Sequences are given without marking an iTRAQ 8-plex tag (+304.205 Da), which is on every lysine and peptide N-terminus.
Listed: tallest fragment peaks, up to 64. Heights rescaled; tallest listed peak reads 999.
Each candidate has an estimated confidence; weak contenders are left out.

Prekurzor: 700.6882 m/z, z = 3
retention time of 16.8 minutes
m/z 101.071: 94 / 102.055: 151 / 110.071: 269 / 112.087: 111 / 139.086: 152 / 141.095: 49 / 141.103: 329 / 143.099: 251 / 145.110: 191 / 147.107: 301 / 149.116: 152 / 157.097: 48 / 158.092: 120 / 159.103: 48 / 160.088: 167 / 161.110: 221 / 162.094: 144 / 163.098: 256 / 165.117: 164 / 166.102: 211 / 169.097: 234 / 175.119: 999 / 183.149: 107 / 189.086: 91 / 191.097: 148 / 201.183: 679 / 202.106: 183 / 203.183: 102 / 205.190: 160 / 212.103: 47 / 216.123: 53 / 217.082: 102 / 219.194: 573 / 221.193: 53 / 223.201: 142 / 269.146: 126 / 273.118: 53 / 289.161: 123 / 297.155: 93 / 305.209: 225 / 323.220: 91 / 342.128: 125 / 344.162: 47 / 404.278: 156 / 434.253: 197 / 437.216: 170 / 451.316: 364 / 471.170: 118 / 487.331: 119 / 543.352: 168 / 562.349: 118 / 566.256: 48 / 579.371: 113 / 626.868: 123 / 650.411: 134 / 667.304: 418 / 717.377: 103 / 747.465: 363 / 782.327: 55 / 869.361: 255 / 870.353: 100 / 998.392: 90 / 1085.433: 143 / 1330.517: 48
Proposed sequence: VRPIGSTSESDTEFDR
Assignment confidence: 0.99
Other candidates: n/a
Elemental formula: C81[13C]7H142N25[15N]O33 | Calculated monoisotopic mass: 2099.0438 Da | Precursor mass error: -0.5 ppm | Share of listed intensity explained: 29% | Bond coverage: 10 of 15 | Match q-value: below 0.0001 | Protein: VASP tetramerisation domain-containing protein (A0A3Q1G432) | Position in protein: 1-16 | Protein's organism: Acanthochromis polyacanthus | Neutral mass: 2099.043 Da
Matched peaks: 102.055 [imm. E] | 112.087 [imm. R-NH3] | 158.092 [y1-NH3] | 175.119 [y1] | 273.118 [y2-NH3] | 305.209 [intact tag] | 404.278 [b1] | 437.216 [y3] | 543.352 [b2-NH3] | 566.256 [y4] | 667.304 [y5] | 717.377 [b11²⁺] | 782.327 [y6] | 869.361 [y7] | 998.392 [y8] | 1085.433 [y9] | 1330.517 [y12]

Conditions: The sample under study is from Acanthochromis polyacanthus. Cleavage enzyme: trypsin. These spectra were measured on Q Exactive HF.